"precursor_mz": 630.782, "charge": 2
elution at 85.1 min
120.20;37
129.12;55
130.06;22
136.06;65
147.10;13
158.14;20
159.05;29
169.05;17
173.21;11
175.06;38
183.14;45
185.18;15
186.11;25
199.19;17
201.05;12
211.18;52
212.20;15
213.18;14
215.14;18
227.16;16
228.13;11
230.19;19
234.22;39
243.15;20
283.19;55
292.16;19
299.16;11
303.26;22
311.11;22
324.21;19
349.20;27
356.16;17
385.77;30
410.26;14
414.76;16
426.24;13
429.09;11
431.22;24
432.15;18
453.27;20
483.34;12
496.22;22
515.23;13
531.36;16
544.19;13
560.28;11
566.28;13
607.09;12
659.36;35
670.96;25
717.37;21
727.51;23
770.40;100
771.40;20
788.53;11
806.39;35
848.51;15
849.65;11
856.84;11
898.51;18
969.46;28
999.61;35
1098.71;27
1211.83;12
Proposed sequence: SGFYFYFDSK
Confidence: 99%
Formula: C63H77N11O17 | Calculated monoisotopic mass: 1259.5499 Da | Cleavages seen: 7 of 9 | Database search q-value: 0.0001 | Precursor neutral mass: 1259.549 Da | Order not fixed by the main ion series: S1-F3
Fragment assignments: 147.10 y1, 234.22 y2, 349.20 y3, 496.22 y4, 659.36 y5, 806.39 y6, 969.46 y7, 292.16 b3, 129.12 y1-H2O, 120.20 imm F, 136.06 imm Y

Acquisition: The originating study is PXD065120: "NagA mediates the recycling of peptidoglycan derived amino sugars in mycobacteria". Biological source: Mycolicibacterium smegmatis. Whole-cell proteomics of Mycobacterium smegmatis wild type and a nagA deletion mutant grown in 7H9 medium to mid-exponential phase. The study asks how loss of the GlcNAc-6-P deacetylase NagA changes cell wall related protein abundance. Cells grown in 7H9 to OD600 0.8, lysed by lysozyme, bead-beating and sonication; proteins run briefly on SDS-PAGE, in-gel trypsin digestion; nanoLC on Orbitrap Fusion, HCD, label-free. Conditions of this sample: material: whole cells; medium: Middlebrook 7H9; time: mid-exponential phase (OD600 0.8); genotype: wild type. The proteins had been digested by trypsin. Run on Orbitrap Fusion. Fragment masses are of low resolution, good to about 0.5 m/z.